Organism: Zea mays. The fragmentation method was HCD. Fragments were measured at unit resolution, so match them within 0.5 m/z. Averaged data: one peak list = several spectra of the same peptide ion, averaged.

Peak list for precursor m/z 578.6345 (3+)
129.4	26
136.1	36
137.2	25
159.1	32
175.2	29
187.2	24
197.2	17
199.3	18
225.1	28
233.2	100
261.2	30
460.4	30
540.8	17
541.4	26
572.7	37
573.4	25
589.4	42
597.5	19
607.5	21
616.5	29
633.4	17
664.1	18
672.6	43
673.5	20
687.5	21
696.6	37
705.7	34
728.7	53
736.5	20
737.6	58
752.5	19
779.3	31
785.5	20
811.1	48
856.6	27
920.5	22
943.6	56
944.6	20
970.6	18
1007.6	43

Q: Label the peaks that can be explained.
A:
| m/z | ion |
|---|---|
| 233.2 | a2 |
| 737.6 | y13^2+ |
| 811.1 | y14^2+ |
| 1007.6 | y9 |
| 589.4 | y5 |
| 261.2 | b2 |
| 460.4 | y4 |
| 175.2 | y1 |
| 616.5 | y11^2+ |
| 920.5 | y8 |
| 607.5 | y11-H2O^2+ |
| 736.5 | y6 |
| 664.1 | y12-H2O^2+ |

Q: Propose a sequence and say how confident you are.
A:
1. LFELSHSALM[Oxidation]ETIAR, confident, 99%